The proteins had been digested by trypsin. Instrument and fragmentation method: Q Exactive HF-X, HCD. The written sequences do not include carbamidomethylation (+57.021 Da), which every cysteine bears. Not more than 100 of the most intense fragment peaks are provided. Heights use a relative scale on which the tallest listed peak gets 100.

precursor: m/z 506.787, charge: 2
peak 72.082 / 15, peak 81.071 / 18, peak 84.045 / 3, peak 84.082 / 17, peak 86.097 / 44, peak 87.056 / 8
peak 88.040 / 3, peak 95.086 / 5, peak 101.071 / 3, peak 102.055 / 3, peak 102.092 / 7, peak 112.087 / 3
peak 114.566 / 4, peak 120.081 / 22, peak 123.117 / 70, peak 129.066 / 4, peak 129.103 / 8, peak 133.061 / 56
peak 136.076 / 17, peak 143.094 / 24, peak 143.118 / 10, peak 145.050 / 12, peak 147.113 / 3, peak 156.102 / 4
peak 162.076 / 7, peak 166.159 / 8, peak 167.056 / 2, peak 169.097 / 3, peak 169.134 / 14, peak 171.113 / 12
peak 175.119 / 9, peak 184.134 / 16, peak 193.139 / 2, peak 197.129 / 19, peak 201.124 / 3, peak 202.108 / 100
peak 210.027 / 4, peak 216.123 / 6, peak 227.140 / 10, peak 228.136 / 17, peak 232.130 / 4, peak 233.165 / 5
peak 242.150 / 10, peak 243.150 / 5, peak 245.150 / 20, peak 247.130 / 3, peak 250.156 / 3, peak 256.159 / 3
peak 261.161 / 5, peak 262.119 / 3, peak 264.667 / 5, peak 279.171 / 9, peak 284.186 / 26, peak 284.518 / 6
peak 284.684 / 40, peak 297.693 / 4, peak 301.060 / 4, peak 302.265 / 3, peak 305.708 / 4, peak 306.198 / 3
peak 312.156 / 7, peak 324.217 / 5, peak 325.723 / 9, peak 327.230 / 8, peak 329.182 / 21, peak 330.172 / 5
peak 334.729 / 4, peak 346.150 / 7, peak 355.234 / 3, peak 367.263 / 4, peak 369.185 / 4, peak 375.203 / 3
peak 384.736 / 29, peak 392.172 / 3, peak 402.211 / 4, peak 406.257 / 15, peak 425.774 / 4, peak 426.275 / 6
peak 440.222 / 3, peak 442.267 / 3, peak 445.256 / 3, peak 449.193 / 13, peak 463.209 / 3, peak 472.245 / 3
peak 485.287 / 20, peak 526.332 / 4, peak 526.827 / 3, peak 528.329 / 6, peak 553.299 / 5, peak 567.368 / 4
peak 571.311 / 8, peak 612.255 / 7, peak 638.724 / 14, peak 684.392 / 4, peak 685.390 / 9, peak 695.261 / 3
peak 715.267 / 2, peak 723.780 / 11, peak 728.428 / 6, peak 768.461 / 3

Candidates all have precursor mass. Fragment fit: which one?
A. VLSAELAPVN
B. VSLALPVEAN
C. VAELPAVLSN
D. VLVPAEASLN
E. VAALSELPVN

E, i.e. VAALSELPVN. Looking at matched b and y ions, we get 4 for A, 1 for B, 2 for C, 1 for D and 9 for E.

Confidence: 0.99
Peak assignments: 133.061 [y1], 232.130 [y2], 329.182 [y3], 171.113 [b2], 242.150 [b3], 355.234 [b4], 442.267 [b5], 571.311 [b6], 684.392 [b7], 312.156 [y3-NH3], 553.299 [b6-H2O], 143.118 [a2], 72.082 [Imm-V], 84.045 [Imm-E-H2O], 86.097 [Imm-L/I], 87.056 [Imm-N], 102.055 [Imm-E]